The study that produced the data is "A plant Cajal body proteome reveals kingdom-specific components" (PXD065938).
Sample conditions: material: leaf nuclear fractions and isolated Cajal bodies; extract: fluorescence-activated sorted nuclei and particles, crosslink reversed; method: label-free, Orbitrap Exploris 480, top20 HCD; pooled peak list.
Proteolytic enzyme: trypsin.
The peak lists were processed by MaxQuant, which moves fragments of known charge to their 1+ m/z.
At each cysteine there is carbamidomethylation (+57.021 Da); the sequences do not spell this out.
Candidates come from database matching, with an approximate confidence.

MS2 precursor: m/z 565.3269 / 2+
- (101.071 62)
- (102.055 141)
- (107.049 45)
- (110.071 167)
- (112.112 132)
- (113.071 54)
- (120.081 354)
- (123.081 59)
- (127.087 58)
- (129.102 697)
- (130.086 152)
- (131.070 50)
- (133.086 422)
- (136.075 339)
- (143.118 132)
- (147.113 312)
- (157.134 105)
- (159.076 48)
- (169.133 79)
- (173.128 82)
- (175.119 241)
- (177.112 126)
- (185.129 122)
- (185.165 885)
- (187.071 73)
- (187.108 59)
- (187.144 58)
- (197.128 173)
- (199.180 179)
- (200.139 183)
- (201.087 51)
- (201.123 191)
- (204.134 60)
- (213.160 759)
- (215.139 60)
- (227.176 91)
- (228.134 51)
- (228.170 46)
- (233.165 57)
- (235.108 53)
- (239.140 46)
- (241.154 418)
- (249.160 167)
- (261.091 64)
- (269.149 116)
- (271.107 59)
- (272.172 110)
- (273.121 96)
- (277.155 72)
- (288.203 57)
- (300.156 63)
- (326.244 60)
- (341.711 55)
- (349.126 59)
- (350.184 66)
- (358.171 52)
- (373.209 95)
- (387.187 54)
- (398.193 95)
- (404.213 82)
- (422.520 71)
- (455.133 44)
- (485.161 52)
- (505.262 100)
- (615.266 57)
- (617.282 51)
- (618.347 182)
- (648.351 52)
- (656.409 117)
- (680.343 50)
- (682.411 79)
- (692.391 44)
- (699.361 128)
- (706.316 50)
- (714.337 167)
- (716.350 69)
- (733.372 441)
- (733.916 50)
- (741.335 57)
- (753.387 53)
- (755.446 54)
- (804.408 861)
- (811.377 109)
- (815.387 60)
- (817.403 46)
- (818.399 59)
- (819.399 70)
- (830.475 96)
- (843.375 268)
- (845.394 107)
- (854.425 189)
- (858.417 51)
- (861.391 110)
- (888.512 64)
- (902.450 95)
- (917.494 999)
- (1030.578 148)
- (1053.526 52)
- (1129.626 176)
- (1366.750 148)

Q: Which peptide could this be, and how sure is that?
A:
1. VLIADLTQEK, 0.99

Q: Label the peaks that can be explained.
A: {"y1": 147.113, "y3": 404.213, "y4": 505.262, "y5": 618.347, "y6": 733.372, "y7": 804.408, "y8": 917.494, "y9": 1030.578, "b2": 213.160, "b3": 326.244, "y1-H2O": 129.102, "y1-NH3": 130.086, "y3-NH3": 387.187, "y6-NH3": 716.350, "a2": 185.165, "int(IAD)": 300.156, "imm(Q)": 101.071, "imm(E)": 102.055}

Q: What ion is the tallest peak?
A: Ion y8 is the peak at m/z 917.494: the last 8 residues (IADLTQEK), charge 1+.

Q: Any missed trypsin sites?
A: No, none.

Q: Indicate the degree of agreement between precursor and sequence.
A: Theoretical m/z = 565.3268, thus error = +0.2 ppm.